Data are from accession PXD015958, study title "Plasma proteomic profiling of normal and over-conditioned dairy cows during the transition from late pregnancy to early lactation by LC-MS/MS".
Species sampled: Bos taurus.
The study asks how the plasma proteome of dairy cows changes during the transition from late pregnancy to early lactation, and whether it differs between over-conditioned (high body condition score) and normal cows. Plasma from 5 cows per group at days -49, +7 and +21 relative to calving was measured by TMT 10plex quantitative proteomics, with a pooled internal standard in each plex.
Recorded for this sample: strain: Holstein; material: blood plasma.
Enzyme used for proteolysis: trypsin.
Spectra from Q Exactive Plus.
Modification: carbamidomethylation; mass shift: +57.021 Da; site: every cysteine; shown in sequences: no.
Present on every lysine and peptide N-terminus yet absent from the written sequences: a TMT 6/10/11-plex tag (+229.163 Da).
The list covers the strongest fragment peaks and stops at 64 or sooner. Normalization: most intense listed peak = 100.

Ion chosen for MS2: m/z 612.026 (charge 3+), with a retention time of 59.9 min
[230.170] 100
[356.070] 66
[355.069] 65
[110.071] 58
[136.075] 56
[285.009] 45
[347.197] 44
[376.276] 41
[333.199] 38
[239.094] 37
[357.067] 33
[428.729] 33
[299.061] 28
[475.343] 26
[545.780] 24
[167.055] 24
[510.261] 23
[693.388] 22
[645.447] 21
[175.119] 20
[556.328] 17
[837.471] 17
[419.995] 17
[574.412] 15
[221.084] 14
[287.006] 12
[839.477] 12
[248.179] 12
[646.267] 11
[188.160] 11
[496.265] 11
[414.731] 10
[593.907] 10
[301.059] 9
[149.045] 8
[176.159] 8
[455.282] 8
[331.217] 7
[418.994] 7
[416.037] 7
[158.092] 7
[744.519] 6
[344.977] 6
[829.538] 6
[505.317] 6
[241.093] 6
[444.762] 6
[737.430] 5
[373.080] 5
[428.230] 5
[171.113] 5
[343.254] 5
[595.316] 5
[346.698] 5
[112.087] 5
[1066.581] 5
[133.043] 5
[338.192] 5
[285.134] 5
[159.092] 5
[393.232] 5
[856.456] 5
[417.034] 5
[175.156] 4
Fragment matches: {"y1": 376.276, "y2": 475.343, "y3": 574.412, "y4": 645.447, "y5": 744.519, "b2": 455.282, "b3": 556.328, "b4": 693.388, "b4++": 347.197, "b5": 856.456, "b5++": 428.729, "b6++": 510.261, "b7++": 545.780, "b8++": 595.316, "b4-H2O++": 338.192, "imm. H": 110.071, "imm. Y": 136.075, "tag ion": 230.170}
Ranked matches:
1. PQTHYYAVAVVK: very strong
Mods: only the fixed ones; Formula: C81[13C]8H138N18[15N]2O21; Calculated monoisotopic mass: 1833.0554 Da; Bonds covered: 10 of 11; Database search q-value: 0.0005; Measured neutral mass: 1833.056 Da; Residues the ladder does not order: P1-Q2